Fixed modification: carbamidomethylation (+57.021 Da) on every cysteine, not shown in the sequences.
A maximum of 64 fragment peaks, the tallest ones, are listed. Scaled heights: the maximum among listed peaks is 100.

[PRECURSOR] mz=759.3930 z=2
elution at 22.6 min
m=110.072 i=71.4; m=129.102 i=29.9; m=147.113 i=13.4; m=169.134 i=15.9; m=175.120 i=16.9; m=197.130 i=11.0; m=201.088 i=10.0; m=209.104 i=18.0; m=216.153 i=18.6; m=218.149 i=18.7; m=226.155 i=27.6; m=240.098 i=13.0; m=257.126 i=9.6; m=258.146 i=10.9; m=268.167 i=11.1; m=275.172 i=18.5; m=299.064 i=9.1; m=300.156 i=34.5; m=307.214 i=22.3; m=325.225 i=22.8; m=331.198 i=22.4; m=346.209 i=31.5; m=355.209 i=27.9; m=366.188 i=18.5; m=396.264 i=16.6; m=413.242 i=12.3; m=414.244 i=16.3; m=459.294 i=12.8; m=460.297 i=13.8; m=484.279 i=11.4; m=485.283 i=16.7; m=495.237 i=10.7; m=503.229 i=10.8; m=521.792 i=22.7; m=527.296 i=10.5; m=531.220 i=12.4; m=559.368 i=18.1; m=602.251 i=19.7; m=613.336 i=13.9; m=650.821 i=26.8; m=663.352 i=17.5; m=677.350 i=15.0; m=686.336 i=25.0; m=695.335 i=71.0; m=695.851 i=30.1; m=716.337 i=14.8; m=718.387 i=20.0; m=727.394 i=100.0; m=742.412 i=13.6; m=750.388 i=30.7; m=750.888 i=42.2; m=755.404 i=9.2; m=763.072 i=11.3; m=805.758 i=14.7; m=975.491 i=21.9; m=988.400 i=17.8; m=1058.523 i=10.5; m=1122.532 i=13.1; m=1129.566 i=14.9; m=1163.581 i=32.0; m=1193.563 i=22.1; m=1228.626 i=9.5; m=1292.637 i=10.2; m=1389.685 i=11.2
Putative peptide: KPVAM(ox)GYVETAHAK
Confidence: very high
PTMs: oxidation on M5
Elemental formula: C67H108N18O20S
Calculated monoisotopic mass: 1516.7708 Da
Mass error: +0.4 ppm
Matched intensity: 58%
Backbone bonds with an ion: 10 of 13
Order not fixed by the main ion series: G6-Y7, V8-E9, T10-A11
What each peak is: 147.113 is y1, 218.149 is y2, 355.209 is y3, 527.296 is y5, 755.404 is y7, 975.491 is y9, 1122.532 is y10, 1193.563 is y11, 1292.637 is y12, 1389.685 is y13, 695.335 is y13++, 226.155 is b2, 325.225 is b3, 396.264 is b4, 1163.581 is b11, 650.821 is b12++, 686.336 is b13++, 129.102 is y1-H2O, 1058.523 is y10-CH4SO, 1129.566 is y11-CH4SO, 1228.626 is y12-CH4SO, 307.214 is b3-H2O, 727.394 is parent-CH4SO++, 750.388 is parent-H2O++, 750.888 is parent-NH3++, 169.134 is int PV-CO, 197.130 is int PV, 209.104 is int AH, 268.167 is int PVA, 110.072 is immonium H

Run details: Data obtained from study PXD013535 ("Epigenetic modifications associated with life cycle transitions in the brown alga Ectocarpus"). Origin (species): Ectocarpus siliculosus. Recorded for this sample: strain: Ec32; material: histones from isolated nuclei; extract: acid-extracted histones, SDS-PAGE gel band, protease digest. The digesting enzyme was trypsin. Run on Q Exactive HF-X, fragmented with HCD.